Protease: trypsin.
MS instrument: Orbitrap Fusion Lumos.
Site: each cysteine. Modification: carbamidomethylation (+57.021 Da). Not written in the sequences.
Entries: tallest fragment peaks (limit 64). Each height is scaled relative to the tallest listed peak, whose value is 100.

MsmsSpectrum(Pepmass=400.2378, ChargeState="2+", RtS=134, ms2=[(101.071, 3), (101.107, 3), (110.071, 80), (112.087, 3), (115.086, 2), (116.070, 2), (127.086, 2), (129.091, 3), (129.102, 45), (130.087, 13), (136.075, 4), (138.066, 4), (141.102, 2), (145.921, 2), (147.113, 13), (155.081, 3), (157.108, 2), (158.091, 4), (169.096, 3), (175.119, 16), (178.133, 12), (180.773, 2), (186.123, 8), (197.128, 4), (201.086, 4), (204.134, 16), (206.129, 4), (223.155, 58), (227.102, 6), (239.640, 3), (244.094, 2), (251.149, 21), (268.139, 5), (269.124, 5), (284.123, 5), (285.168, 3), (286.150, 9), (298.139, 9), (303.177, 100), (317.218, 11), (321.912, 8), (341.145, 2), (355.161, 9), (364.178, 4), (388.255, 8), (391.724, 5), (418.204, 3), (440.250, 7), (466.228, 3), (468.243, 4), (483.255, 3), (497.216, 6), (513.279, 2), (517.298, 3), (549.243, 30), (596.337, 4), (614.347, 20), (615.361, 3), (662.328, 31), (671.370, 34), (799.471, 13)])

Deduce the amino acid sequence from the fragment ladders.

Neutral precursor mass: 798.461 Da, from m/z 400.2378 at charge 2+.

y ladder (C-terminus first), start = water + proton (19.018):
y1 147.113: +128.095 = K
y2 204.134: +57.021 = G
y3 317.218: +113.084 = L/I
y4 388.255: +71.037 = A
y5 517.298: +129.043 = E
y6 614.347: +97.049 = P
y7 671.370: +57.023 = G
From: last y ion; to: whole peptide (MH+); difference: 128.10 = K

b series | from N-terminus | start H+ (1.007):
b2 186.123: +185.116 = perhaps G + K (order unknown)
b ion 483.255: +297.132 = a gap that this step does not resolve
b ion 596.337: +113.082 = L/I
Last b -> MH+ - H2O (whole peptide): 185.12 = perhaps G + K (order unknown)

The peptide comes out as KGPEALGK, calculated mass 798.460 Da. Caveat: nothing in these steps tells L from I.

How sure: confident, 99%
Annotated peaks:
147.11 y1
204.13 y2
317.22 y3
388.26 y4
517.30 y5
614.35 y6
671.37 y7
186.12 b2
483.26 b5
596.34 b6
129.10 y1-H2O
130.09 y1-NH3
169.10 b2-NH3
466.23 b5-NH3
101.11 a1
391.72 precursor-NH3^2
799.47 precursor
284.12 int GPE
298.14 int PEA
355.16 int GPEA
468.24 int PEALG